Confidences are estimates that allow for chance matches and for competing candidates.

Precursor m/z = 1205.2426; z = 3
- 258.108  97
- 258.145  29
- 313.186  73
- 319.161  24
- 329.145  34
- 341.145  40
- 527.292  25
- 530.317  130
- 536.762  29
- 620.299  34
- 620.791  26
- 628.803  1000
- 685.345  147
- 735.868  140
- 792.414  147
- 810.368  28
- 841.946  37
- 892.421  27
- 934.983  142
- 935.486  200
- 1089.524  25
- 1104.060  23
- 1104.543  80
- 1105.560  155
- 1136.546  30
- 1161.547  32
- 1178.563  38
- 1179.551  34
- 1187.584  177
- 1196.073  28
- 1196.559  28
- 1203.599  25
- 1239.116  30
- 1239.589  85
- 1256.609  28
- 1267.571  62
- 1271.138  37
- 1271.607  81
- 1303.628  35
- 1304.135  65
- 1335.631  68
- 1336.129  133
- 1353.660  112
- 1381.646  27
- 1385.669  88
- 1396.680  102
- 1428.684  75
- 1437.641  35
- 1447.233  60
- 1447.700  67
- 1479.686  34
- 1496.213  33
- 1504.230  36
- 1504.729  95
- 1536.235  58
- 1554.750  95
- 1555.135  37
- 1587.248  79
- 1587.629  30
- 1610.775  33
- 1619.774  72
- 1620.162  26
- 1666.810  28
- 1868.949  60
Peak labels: 530.317 [y4]; 536.762 [y8++]; 1256.609 [y10 +PS]; 628.803 [y10++]; 685.345 [y11++ +I]; 735.868 [y12++ +T]; 792.414 [y13++ +L]; 841.946 [y14++ +V]; 1868.949 [y15 +W]; 934.983 [y15++]; 1178.563 [y19++]; 1335.631 [y22++ +EAN]; 1428.684 [y24++ +SV]; 1536.235 [y26++ +NT]; 313.186 [b3 +IAQ]; 892.421 [y7-NH3]; 1239.589 [y10-NH3]; 620.299 [y10-NH3++]; 1303.628 [y22-CH4SO++]; 1396.680 [y24-CH4SO++]; 1504.230 [y26-CH4SO++]; 258.108 [internal QE]; 329.145 [internal AQE]; 341.145 [internal PQD]; 935.486 [y15++ isotope]; 1304.135 [y22-CH4SO++ isotope]; 1336.129 [y22++ isotope]; 1504.729 [y26-CH4SO++ isotope]
Rank 1: IAQETNTSVEANM[+15.9949]PQDWVLTIPSYYTDAQRR, highly likely
Modifications: oxidation on M13
Formula: C156H241N43O54S
Intensity explained: 63%
Taxon: Phaeodactylum tricornutum
Residues the ladder does not order: I1-Q3, E4-T5, N6-T7, S8-V9, E10-N12, M13-D16, P22-S23, Y24-D27, A28-R31

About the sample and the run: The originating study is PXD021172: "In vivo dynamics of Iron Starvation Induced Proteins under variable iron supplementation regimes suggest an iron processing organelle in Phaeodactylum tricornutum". The sample is from Phaeodactylum tricornutum. Recorded for this sample: material: cells. The protease used was trypsin. MS instrument: Q Exactive Plus.